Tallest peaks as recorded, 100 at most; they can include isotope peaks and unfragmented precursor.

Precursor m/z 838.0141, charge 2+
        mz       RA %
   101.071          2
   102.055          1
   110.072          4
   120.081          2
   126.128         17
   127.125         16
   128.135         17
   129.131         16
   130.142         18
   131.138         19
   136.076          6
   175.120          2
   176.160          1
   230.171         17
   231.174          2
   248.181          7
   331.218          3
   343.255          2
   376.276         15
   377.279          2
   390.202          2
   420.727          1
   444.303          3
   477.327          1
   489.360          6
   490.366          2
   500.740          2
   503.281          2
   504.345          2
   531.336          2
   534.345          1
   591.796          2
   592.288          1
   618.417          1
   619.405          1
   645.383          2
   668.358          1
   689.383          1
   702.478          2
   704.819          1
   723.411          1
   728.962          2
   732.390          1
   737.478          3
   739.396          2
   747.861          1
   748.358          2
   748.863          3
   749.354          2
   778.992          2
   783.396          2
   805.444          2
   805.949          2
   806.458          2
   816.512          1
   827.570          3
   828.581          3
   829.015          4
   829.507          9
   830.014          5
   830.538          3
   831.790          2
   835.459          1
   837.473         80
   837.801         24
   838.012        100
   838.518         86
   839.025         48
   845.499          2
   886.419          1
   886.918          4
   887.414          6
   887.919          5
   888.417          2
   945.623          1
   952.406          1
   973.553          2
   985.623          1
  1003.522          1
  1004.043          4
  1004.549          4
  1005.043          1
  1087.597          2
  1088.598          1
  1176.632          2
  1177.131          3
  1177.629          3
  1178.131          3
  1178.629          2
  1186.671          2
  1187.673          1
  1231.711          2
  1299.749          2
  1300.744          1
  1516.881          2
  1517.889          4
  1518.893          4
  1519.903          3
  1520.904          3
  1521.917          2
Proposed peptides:
1. (tmt)-TLSNSLQNVIK(tmt) [0.99]
Mods: a TMT 6/10/11-plex tag on the N-terminus and a TMT 6/10/11-plex tag on K11 | Calculated mass: 1674.0082 Da | Precursor error: +3.3 ppm | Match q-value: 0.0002 | Protein's organism: Rattus norvegicus
Identified fragments:
101.071 → imm Q
126.128 → reporter
127.125 → reporter
128.135 → reporter
129.131 → reporter
130.142 → reporter
131.138 → reporter
230.171 → cleaved tag
231.174 → cleaved tag isotope
331.218 → b1+
376.276 → y1+
377.279 → y1+ isotope
444.303 → b2+
489.360 → y2+
490.366 → y2+ isotope
531.336 → b3+
645.383 → b4+
702.478 → y4+
829.015 → precursor-H2O++
829.507 → precursor-NH3++
830.014 → precursor-NH3++ isotope
830.538 → y5+
838.012 → precursor++
838.518 → precursor++ isotope
839.025 → precursor++ 2nd isotope
845.499 → b6+
973.553 → b7+
1087.597 → b8+
1088.598 → b8+ isotope
1186.671 → b9+
1187.673 → b9+ isotope
1231.711 → y9+
1299.749 → b10+
1300.744 → b10+ isotope

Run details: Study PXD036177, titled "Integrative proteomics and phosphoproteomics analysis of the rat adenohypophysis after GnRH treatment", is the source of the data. Taxonomy: Rattus norvegicus. Sample details: material: adenohypophysis; multiplexed conditions: negative control and GnRH (gonadorelin) treated. The peptides come from proteins digested with trypsin. The measurements used Q Exactive HF as the mass spectrometer and HCD for fragmentation.